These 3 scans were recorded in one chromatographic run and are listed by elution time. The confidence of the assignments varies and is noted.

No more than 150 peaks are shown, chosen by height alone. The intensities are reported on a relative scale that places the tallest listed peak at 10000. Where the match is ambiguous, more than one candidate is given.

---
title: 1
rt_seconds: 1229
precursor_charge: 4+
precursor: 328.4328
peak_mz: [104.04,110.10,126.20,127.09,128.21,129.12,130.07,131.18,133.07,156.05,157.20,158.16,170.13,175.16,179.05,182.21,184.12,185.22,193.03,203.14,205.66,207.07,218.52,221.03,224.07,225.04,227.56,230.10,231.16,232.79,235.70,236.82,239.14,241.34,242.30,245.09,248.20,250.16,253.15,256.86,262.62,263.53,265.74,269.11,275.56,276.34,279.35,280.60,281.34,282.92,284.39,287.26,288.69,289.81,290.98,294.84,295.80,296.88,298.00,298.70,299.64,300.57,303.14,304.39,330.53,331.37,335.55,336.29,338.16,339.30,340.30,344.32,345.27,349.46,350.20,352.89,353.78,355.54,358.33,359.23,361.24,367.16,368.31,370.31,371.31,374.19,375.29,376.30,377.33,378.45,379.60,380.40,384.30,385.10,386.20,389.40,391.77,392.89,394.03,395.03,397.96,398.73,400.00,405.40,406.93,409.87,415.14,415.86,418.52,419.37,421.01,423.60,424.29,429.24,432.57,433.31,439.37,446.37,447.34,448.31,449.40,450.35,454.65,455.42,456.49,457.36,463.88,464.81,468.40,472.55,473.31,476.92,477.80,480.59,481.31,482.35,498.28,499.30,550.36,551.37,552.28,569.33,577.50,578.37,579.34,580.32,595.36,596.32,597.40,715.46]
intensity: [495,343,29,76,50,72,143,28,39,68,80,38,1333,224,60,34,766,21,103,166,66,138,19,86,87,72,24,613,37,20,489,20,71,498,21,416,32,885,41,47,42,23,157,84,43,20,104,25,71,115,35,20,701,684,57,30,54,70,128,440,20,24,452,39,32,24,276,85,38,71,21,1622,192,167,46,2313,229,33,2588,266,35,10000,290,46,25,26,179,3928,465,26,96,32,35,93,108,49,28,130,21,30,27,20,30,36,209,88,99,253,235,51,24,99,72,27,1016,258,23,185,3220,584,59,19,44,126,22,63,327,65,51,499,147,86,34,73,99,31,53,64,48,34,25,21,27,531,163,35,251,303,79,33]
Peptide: (tmt)-HNN(deam)HMAK(tmt)
Confidence: 70%
Competing matches: (tmt)-HN(deam)NHMAK(tmt) (prob. 20%)
The fragments leave the site open.
What each peak is, taking the likeliest candidate: 104.04 imm. M, 110.10 imm. H, 298.70 b3++, 367.16 b1+ or b4++, 376.30 y1+, 377.33 y1+ isotope, 415.86 y5++, 432.57 b5++, 447.34 y2+, 448.31 y2+ isotope, 596.32 b3+, 597.40 b3+ isotope

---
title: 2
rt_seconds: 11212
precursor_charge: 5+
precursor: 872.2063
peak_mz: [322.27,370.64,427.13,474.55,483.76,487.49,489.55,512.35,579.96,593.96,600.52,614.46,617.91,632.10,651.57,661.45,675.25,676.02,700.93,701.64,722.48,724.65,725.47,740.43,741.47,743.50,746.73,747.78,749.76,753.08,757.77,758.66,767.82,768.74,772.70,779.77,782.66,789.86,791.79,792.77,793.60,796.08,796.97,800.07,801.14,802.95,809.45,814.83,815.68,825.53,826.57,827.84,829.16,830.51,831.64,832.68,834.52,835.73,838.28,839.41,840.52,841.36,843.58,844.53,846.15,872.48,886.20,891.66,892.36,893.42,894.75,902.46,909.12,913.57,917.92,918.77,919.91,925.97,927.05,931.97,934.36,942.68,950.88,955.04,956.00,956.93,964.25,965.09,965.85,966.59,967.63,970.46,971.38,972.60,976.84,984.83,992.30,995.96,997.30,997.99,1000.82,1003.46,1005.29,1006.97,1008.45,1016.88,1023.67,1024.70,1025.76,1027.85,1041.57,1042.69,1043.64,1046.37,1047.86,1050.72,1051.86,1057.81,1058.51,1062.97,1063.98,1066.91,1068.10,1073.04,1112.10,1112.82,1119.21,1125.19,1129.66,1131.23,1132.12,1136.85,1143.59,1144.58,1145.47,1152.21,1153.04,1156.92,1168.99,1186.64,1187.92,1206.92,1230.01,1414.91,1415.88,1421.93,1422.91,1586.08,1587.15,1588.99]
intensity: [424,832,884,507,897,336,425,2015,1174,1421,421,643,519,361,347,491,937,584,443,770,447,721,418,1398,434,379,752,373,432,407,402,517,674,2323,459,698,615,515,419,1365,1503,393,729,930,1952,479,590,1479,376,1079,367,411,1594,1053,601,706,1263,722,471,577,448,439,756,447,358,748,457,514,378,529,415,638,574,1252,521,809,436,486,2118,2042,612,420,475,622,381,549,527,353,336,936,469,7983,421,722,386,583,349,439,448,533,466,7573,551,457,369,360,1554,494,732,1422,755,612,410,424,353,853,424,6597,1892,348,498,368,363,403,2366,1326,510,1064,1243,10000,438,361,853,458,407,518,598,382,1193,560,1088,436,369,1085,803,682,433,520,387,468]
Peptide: (tmt)-HEEDLLGYYVDC(cam)C(cam)VAGTNMWEPC(cam)N(deam)HK(tmt)PIGYNR
Confidence: 35%
Competing matches: (tmt)-HEEDLLGYYVDC(cam)C(cam)VAGTNMWEPC(cam)NHK(tmt)PIGYN(deam)R (prob. 20%); (tmt)-HEEDLLGYYVDC(cam)C(cam)VAGTNMWEPC(cam)NHK(tmt)PIGYNR isolated at M+1 (prob. 15%); (tmt)-HEEDLLGYYVDC(cam)C(cam)VAGTN(deam)MWEPC(cam)NHK(tmt)PIGYNR (prob. 10%)
What each peak is, taking the likeliest candidate: 370.64 b4++, 427.13 b5++, 483.76 b6++, 512.35 b7++, 593.96 b8++, 675.25 b9++, 740.43 b4+, 741.47 b4+ isotope, 768.74 y17+++, 792.77 y18+++, 793.60 y11++, 825.53 y19+++ or a5+, 966.59 b6+, 967.63 b6+ isotope, 970.46 y22+++, 1003.46 y23+++, 1023.67 b7+, 1024.70 b7+ isotope, 1027.85 b15++, 1057.81 y24+++, 1131.23 y26+++, 1143.59 y17-H2O++, 1168.99 y27+++, 1186.64 b8+, 1187.92 y18++

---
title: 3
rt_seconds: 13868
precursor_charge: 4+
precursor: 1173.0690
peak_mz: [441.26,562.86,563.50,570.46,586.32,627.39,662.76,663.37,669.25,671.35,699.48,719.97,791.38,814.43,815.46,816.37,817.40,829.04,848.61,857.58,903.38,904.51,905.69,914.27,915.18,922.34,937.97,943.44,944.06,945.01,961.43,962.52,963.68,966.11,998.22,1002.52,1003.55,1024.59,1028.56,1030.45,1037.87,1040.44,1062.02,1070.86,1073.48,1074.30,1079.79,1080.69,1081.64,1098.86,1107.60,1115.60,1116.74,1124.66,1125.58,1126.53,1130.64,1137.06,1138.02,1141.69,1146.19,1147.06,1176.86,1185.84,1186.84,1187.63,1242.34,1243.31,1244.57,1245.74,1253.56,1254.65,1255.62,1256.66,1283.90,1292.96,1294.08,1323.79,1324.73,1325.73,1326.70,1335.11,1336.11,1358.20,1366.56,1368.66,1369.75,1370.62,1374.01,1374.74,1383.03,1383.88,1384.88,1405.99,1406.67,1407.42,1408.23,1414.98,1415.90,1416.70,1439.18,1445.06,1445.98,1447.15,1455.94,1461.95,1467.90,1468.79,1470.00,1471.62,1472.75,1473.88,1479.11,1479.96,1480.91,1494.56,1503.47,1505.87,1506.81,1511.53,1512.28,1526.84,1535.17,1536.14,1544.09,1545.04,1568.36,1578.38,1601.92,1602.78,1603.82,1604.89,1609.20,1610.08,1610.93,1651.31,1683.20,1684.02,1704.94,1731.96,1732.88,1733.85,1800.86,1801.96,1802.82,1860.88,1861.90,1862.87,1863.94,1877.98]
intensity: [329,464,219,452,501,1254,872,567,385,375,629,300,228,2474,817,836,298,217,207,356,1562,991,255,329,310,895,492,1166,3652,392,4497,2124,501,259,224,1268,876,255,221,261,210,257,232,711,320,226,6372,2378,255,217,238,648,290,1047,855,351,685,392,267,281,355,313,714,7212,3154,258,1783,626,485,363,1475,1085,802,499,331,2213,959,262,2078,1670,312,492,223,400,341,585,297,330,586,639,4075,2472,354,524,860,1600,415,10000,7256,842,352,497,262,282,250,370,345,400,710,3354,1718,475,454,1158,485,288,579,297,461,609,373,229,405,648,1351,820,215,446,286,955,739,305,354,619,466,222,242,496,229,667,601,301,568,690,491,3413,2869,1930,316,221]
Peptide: (tmt)-LNEIDFYEAFMEEPM(ox)TIPDK(tmt)PNSEEEIVSFVEEHR isolated at M+1
Confidence: 85%
Competing matches: nothing close
What each peak is: 441.26 y3+, 586.32 b3+, 627.39 b8++, 662.76 b9++, 669.25 y5+, 699.48 b4+, 814.43 b5+, 815.46 b5+ isotope, 816.37 y6+, 817.40 y6+ isotope, 903.38 y7+, 904.51 y7+ isotope, 943.44 b6-H2O+ or y22+++, 961.43 b6+, 962.52 b6+ isotope, 1002.52 y8+, 1003.55 y8+ isotope, 1079.79 y16++, 1115.60 y9+, 1116.74 y9+ isotope, 1124.66 b7+, 1125.58 b7+ isotope, 1137.06 y17++, 1185.84 y18++, 1242.34 y19++, 1244.57 y10+, 1245.74 y10+ isotope, 1253.56 b8+, 1254.65 b8+ isotope, 1292.96 y20++, 1324.73 b9+ or y31-H2O+++, 1414.98 y22++, 1471.62 b10+, 1472.75 b10+ isotope, 1544.09 y24++, 1602.78 b11+, 1603.82 b11+ isotope, 1609.20 y25++, 1800.86 y15+, 1801.96 y15+ isotope, 1860.88 b13+, 1861.90 b13+ isotope

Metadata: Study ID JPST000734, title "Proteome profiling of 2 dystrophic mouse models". This one is from Mus musculus. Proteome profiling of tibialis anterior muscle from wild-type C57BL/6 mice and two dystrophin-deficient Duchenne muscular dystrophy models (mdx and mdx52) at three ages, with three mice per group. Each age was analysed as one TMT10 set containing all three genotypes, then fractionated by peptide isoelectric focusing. Conditions of this sample: strain: C57BL/6 background; material: tibialis anterior muscle; health: mixed: healthy and Duchenne muscular dystrophy models; time: 16 weeks of age; multiplexed genotypes: wild type, mdx, mdx52 (3 mice each). Digestion of the proteins employed trypsin. The peptide ions were fragmented by CID; the mass spectrometer was Q Exactive. MS2 resolution: low (0.5 m/z tolerance).